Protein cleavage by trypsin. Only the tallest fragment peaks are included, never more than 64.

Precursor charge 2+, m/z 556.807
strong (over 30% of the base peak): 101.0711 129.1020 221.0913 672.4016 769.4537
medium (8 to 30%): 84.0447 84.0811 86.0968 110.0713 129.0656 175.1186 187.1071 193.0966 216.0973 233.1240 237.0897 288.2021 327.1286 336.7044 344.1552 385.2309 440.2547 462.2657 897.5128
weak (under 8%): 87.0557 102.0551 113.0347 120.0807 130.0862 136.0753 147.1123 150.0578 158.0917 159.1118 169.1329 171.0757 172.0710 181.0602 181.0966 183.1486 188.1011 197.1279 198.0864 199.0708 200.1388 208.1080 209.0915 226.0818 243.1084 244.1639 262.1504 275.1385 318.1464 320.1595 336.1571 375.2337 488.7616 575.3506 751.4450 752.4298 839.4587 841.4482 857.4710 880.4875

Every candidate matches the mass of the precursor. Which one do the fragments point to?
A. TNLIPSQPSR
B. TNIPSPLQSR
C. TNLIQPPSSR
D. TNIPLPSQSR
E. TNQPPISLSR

E, TNQPPISLSR. Match counts for b and y ions: 4 for A, 4 for B, 4 for C, 4 for D and 12 for E.

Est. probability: 99%
Fragment matches: imm Q-NH3 at 84.0447, imm L/I at 86.0968, imm N at 87.0557, imm Q at 101.0711, y1-NH3 at 158.0917, y1 at 175.1186, a2 at 188.1011, b2-H2O at 198.0864, b2-NH3 at 199.0708, b2 at 216.0973, int NQ at 243.1084, y2 at 262.1504, b3-NH3 at 327.1286, y6 2+ at 336.7044, b3 at 344.1552, y3 at 375.2337, y7 2+ at 385.2309, y8-H2O 2+ at 440.2547, y4 at 462.2657, y5 at 575.3506, y6 at 672.4016, y7-H2O at 751.4450, y7-NH3 at 752.4298, y7 at 769.4537, y8-NH3 at 880.4875, y8 at 897.5128